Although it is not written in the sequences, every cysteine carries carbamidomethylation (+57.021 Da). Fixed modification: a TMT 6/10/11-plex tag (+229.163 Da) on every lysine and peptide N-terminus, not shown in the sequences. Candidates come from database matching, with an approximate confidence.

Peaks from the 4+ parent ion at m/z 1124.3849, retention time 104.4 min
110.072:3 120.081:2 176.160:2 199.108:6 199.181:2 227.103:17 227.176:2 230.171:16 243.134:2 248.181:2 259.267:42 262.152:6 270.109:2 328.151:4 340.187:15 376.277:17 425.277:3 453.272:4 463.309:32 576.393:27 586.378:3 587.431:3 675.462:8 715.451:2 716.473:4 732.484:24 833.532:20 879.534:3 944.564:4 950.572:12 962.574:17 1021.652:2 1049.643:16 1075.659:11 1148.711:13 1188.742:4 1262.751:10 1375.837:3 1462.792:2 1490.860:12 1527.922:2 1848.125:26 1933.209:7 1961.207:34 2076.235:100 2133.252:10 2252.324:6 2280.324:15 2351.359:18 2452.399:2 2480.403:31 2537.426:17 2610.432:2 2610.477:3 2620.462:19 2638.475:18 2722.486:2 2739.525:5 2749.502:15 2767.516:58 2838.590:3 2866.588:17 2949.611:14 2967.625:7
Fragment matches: 2076.24 b12, 2767.52 b19, 1961.21 b11, 463.31 y2, 2480.40 b16, 576.39 y3, 1848.13 b10, 732.48 y5, 833.53 y6, 2620.46 b18-H2O, 2638.48 b18, 2351.36 b15, 227.10 internal PE, 2537.43 b17, 962.57 y7, 376.28 y1, 2866.59 b20, 230.17 cleaved tag, 1049.64 b5, 2280.32 b14, 340.19 internal PEL, 2749.50 b19-H2O, 2949.61 b21-H2O, 1148.71 b6, 950.57 b4, 1490.86 b9, 1075.66 y8, 1262.75 b7, 2133.25 b13, 675.46 y4, 2967.63 b21, 1933.21 a11, 2252.32 a14, 199.11 internal TP, 2739.53 a19, 1188.74 y9, 328.15 internal TPE, 453.27 internal PELL, 716.47 b2, 944.56 y7-H2O, 2610.48 a18, 879.53 b3, 587.43 b1, 586.38 internal LDK, 2838.59 a20, 1375.84 b8, 1527.92 y12, 120.08 imm F, 1021.65 a5, 2452.40 a16, 243.13 internal EL, 199.18 internal LL-CO, 715.45 y5-NH3, 227.18 internal LL
Candidate sequences:
#1 KEYAVVNLDKLN(+0.98)GFAEGTEVTPELLLETGVISK (prob. 0.95)
Calculated mass: 4493.5332 Da
Backbone bonds with an ion: 30 of 32
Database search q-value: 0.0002
Observed mass: 4493.510 Da
Stretches of unproven order: P22-L24

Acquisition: This one is from Bacillus subtilis PY79. Sample details: strain: PY79; material: mature spores; extract: high pH reversed-phase peptide fraction; fraction: 5. Protease for the digest: trypsin. The instrument in this experiment was Orbitrap Fusion.